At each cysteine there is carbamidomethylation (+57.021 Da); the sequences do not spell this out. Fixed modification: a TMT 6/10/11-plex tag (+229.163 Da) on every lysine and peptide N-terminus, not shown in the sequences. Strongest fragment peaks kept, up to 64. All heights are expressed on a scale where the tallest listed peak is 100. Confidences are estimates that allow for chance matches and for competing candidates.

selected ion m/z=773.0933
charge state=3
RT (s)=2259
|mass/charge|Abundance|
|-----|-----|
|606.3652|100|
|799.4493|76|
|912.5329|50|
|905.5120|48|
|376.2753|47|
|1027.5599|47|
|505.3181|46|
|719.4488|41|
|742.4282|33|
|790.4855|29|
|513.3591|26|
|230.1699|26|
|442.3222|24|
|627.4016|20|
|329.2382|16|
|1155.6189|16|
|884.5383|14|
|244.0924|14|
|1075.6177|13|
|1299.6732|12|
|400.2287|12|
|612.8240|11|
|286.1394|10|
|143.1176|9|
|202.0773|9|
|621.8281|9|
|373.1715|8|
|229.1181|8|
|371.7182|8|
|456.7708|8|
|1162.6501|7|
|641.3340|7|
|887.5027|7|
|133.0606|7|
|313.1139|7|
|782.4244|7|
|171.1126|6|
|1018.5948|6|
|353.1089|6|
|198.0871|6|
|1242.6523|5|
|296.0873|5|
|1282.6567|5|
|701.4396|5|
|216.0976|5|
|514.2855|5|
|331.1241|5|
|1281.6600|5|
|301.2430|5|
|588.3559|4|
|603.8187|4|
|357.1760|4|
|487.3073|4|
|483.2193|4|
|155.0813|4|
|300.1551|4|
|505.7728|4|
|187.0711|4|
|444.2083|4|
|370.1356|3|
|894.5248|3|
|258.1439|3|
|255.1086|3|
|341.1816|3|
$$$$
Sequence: VLANDGLDQSGIDALTEK (confident)
Mods: only the fixed ones; Formula: C94[13C]8H171N23[15N]2O35; Calculated mass: 2316.2579 Da; Precursor error: +0.1 ppm; Share of listed intensity explained: 88%; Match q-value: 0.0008; Observed mass: 2316.258 Da
Fragment ions: 376.2753 -> y1, 505.3181 -> y2, 606.3652 -> y3, 719.4488 -> y4, 790.4855 -> y5, 905.5120 -> y6, 1018.5948 -> y7, 1075.6177 -> y8, 1162.6501 -> y9, 329.2382 -> b1, 442.3222 -> b2, 513.3591 -> b3, 627.4016 -> b4, 742.4282 -> b5, 799.4493 -> b6, 912.5329 -> b7, 1027.5599 -> b8, 1155.6189 -> b9, 1242.6523 -> b10, 1299.6732 -> b11, 487.3073 -> y2-H2O, 588.3559 -> y3-H2O, 701.4396 -> y4-H2O, 887.5027 -> y6-H2O, 782.4244 -> b6-NH3, 894.5248 -> b7-H2O, 1281.6600 -> b11-H2O, 1282.6567 -> b11-NH3, 301.2430 -> a1, 884.5383 -> a7, 143.1176 -> internal GL-CO, 171.1126 -> internal GL, 187.0711 -> internal DA, 198.0871 -> internal QS-H2O, 216.0976 -> internal QS, 229.1181 -> internal LD, 244.0924 -> internal DQ, 258.1439 -> internal SGI, 286.1394 -> internal DGL, 300.1551 -> internal IDA, 313.1139 -> internal DQS-H2O, 331.1241 -> internal DQS, 357.1760 -> internal LDQ, 373.1715 -> internal SGID, 444.2083 -> internal LDQS, 230.1699 -> intact tag

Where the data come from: Derived from Chryseobacterium sp. P567. Recorded for this sample: strain: WX1; material: cells; time: 24 h; medium: doxycycline degradation medium. Digestion protease: trypsin. Spectra were acquired by HCD fragmentation; the instrument was Orbitrap Exploris 480.